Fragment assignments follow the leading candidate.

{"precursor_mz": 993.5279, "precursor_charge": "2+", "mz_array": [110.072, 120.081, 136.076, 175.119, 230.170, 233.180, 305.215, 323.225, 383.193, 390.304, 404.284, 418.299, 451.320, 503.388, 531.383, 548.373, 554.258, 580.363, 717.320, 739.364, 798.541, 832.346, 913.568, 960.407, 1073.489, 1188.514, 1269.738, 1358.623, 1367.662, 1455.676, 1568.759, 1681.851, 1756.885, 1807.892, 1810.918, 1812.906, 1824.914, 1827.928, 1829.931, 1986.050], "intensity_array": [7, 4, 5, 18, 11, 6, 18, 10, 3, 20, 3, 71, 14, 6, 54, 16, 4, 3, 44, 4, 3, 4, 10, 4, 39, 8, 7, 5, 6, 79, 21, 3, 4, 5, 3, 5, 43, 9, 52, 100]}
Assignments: 175.119 -> y1 +R, 554.258 -> y4 +SYE, 717.320 -> y5 +Y, 832.346 -> y6 +D, 960.407 -> y7 +Q, 1073.489 -> y8 +L, 1188.514 -> y9 +N[+0.9840], 1358.623 -> y11 +GI, 1455.676 -> y12 +P, 1568.759 -> y13 +L, 418.299 -> b1 +[+304.2071]-L, 531.383 -> b2 +L, 798.541 -> b5 +PGI, 913.568 -> b6 +N[+0.9840], 1269.738 -> b9 +LQD, 390.304 -> a1, 503.388 -> a2, 1986.050 -> precursor, 383.193 -> internal PGIN[+0.9840], 136.076 -> imm. Y, 305.215 -> tag ion
Assignment: [+304.2071]-LLPGIN[+0.9840]LQDYSYER
Probability: 99%
PTMs: a TMTpro tag on the N-terminus and deamidation on N6; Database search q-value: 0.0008; Protein's organism: Python bivittatus; Measured neutral mass: 1985.041 Da; Residues the ladder does not order: G4-I5, S11-E13

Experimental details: Source species: Python bivittatus. Sample details: material: heart ventricle tissue; mixed: pooled feeding timepoints (TMT multiplex). For digestion, trypsin was used. Instrument of acquisition: Q Exactive HF-X. Note that fragments of known charge are reported as if singly charged.